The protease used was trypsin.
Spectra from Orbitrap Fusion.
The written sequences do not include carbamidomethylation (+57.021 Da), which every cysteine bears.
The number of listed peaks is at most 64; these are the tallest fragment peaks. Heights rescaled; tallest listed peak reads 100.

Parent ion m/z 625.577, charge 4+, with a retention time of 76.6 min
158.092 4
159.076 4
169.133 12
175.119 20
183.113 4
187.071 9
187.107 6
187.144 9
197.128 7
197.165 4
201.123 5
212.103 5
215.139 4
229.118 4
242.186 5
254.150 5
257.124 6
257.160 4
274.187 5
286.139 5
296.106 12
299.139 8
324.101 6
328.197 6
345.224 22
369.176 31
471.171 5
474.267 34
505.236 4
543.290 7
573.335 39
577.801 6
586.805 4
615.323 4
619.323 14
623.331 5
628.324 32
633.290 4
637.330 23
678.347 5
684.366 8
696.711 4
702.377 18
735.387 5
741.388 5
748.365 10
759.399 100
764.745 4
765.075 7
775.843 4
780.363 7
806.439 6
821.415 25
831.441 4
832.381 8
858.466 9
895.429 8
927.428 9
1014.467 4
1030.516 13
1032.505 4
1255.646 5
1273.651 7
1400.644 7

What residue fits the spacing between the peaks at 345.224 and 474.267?
The step is 129.043; glutamate (E) has residue mass 129.043 and matches it.

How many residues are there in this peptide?
Residues: 24.

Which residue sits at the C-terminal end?
That is arginine (R).

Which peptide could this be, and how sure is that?
KISYINAHGTSTPVGDVGEVEAVR
How sure: near certain, 99%

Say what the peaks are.
- y1-NH3, 158.092
- internal GT, 159.076
- internal PV-CO, 169.133
- y1, 175.119
- internal IS-H2O, 183.113
- internal GE, 187.071
- internal PV, 197.128
- internal IS, 201.123
- internal EV, 229.118
- b2, 242.186
- internal PVG, 254.150
- y2-NH3, 257.160
- y2, 274.187
- internal STP, 286.139
- y3-NH3, 328.197
- y3, 345.224
- internal PVGD, 369.176
- y4, 474.267
- b10^2+, 543.290
- y5, 573.335
- b11-H2O^2+, 577.801
- b11^2+, 586.805
- b12-H2O^2+, 628.324
- b12^2+, 637.330
- y6-H2O, 684.366
- y6, 702.377
- b14^2+, 735.387
- y7-H2O, 741.388
- y7, 759.399
- b16^2+, 821.415
- y8, 858.466
- y10, 1030.516
- b12-H2O, 1255.646
- b12, 1273.651

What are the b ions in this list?
b2, b10, b11, b12, b14 and b16.